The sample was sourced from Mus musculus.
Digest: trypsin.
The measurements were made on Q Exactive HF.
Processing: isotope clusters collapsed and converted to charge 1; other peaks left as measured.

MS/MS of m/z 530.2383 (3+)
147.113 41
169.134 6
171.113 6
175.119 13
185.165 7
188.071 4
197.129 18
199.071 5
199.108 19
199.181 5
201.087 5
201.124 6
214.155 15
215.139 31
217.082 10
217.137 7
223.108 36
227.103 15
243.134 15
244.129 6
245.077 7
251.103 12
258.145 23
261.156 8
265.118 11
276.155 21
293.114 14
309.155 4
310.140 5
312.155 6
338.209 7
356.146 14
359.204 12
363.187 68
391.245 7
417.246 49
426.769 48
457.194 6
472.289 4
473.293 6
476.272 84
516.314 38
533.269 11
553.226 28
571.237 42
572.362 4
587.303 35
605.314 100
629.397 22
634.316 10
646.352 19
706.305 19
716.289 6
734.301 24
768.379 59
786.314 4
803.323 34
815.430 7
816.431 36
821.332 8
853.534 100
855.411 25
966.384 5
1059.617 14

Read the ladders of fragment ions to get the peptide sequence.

At charge 3+, a precursor m/z of 530.2383 gives a neutral mass of 1587.693 Da.

The y ladder begins at 19.018 (water plus a proton) and is read from the C-terminus:
y1 147.113: +128.095 = K
y2 276.155: +129.042 = E
y3 363.187: +87.032 = S
y4 476.272: +113.085 = L/I
y5 605.314: +129.042 = E
y6 768.379: +163.065 = Y
y7 855.411: +87.032 = S
End of the y ladder to MH+: 733.29 = a gap of unknown composition

b series, N-terminal residue first, counted from a proton (1.007):
b2 199.108: +198.101 = a gap consistent with P + T
b4 457.194: +258.086 = tentatively E + E
b(n) 571.237: +114.043 = tentatively N, or G + G
b(n) 734.301: +163.064 = Y
b(n) 821.332: +87.031 = S

So far the sequence reads (198.101 Da)(258.086 Da)(114.043 Da)YSYELSEK, with masses in place of the unread parts. Each L may be isoleucine.

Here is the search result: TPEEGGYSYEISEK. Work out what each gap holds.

198.101 = TP (calculated 198.100)
258.086 = EE (calculated 258.085)
114.043 = GG (calculated 114.043)
Total: 1587.694 Da calculated, 1587.693 Da from the precursor.

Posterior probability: 0.99
Matched peaks: y1 (147.113) | a2 (171.113) | int. SE-H2O (199.071) | b2 (199.108) | int. IS (201.124) | int. EI-CO (215.139) | int. SE (217.082) | int. YS-CO (223.108) | int. PE (227.103) | int. EI (243.134) | int. YS (251.103) | y2-H2O (258.145) | int. YE-CO (265.118) | y2 (276.155) | int. YE (293.114) | b3-H2O (310.140) | int. PEE (356.146) | y3 (363.187) | b4 (457.194) | y4 (476.272) | b6-H2O (553.226) | b6 (571.237) | y5-H2O (587.303) | y5 (605.314) | a7 (706.305) | b7-H2O (716.289) | b7 (734.301) | y6 (768.379) | b8-H2O (803.323) | b8 (821.332) | y7 (855.411) | b9-H2O (966.384)